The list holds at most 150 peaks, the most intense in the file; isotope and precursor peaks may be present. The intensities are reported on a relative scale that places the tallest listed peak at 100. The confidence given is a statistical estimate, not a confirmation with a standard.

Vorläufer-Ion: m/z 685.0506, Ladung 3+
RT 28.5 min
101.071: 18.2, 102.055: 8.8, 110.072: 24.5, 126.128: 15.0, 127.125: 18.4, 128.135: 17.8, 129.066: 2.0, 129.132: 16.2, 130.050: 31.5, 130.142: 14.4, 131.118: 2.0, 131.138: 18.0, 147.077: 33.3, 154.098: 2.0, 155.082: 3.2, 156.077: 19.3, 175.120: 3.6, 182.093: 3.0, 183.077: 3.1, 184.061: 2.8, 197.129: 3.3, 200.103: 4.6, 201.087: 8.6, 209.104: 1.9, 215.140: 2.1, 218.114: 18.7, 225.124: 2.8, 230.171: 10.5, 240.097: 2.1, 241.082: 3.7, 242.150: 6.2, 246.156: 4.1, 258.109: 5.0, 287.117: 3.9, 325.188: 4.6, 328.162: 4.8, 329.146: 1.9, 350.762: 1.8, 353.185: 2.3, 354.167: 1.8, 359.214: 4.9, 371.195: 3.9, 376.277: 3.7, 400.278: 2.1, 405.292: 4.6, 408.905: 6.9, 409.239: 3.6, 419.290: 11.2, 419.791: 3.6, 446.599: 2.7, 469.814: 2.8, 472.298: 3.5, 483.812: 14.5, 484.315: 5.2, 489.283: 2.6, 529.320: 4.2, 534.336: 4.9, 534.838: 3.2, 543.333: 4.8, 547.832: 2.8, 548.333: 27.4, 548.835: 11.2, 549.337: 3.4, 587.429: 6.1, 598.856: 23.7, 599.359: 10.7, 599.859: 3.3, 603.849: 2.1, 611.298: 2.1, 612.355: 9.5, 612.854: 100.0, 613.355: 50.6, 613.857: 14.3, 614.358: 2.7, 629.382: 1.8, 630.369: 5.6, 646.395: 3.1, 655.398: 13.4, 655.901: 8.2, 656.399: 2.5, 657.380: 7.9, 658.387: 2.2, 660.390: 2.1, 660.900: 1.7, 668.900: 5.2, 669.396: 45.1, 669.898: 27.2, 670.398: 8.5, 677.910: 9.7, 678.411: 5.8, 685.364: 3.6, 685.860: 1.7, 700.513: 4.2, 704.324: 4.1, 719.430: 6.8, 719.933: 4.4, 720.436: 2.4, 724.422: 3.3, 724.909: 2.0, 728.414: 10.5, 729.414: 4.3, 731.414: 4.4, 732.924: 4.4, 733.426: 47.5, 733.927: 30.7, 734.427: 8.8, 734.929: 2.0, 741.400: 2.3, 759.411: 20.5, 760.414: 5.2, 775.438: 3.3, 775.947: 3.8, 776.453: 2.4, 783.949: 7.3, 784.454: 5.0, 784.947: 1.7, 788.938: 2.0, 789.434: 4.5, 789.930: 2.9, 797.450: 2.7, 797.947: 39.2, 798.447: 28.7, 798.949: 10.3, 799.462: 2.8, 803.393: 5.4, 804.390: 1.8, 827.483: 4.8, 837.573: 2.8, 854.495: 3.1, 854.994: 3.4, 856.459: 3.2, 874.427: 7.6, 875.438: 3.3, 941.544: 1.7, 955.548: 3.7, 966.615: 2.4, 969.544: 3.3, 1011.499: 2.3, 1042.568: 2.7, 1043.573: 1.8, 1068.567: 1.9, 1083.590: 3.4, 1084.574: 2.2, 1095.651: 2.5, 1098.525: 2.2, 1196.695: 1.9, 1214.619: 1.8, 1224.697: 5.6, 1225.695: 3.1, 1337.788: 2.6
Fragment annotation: 147.08 = y1+; 218.11 = y2+; 587.43 = b1+; 700.51 = b2+; 350.76 = b2++; 837.57 = b3+; 419.29 = b3++; 966.62 = b4+; 483.81 = b4++; 1095.65 = b5+; 548.33 = b5++; 1224.70 = b6+; 612.85 = b6++; 1337.79 = b7+; 669.40 = b7++; 733.43 = b8++; 797.95 = b9++; 854.50 = b10++; 129.07 = y1-H2O+; 200.10 = y2-H2O+; 201.09 = y2-NH3+; 328.16 = y3-H2O+; 329.15 = y3-NH3+; 603.85 = b6-H2O++; 660.39 = b7-H2O++; 724.42 = b8-H2O++; 724.91 = b8-NH3++; 788.94 = b9-H2O++; 789.43 = b9-NH3++; 240.10 = int QE-H2O; 242.15 = int IQ; 258.11 = int QE; 353.19 = int EIQ-H2O; 371.20 = int EIQ; 101.07 = Q immonium; 102.06 = E immonium; 110.07 = H immonium; 230.17 = whole tag; 126.13 = tag reporter; 127.13 = tag reporter; 128.14 = tag reporter; 129.13 = tag reporter; 130.14 = tag reporter; 131.14 = tag reporter; 419.79 = b3++ 13C; 484.32 = b4++ 13C; 548.84 = b5++ 13C; 549.34 = b5++ 13C2; 613.36 = b6++ 13C; 613.86 = b6++ 13C2; 614.36 = b6++ 13C3; 669.90 = b7++ 13C; 670.40 = b7++ 13C2; 733.93 = b8++ 13C; 734.43 = b8++ 13C2; 734.93 = b8++ 13C3; 789.93 = b9-NH3++ 13C; 798.45 = b9++ 13C; 798.95 = b9++ 13C2; 854.99 = b10++ 13C; 1225.70 = b6+ 13C
Proposed sequence: [TMT6plex]-K[TMT6plex]LHEEEIQELQAQ
Est. probability: 0.99
Modified residues: a TMT 6/10/11-plex tag on the N-terminus and a TMT 6/10/11-plex tag on K1 | Molecular formula: C84[13C]8H151N21[15N]2O29 | Theoretical neutral mass: 2052.1257 Da | Error: +2.1 ppm | Intensity explained: 65% | From protein: Vimentin (VIM, P08670) | Termini: one end was not made by the enzyme | Order not shown by the fragments: none

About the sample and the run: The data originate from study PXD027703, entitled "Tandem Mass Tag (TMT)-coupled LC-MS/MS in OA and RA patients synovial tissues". The sample under study is from Homo sapiens. Sample details: run type: fraction series; material: synovial tissue; mixed groups: rheumatoid arthritis pools and osteoarthritis pools; extract: high pH reversed-phase peptide fraction. Digestion enzyme: trypsin. The spectra come from Q Exactive, and fragmentation was by HCD.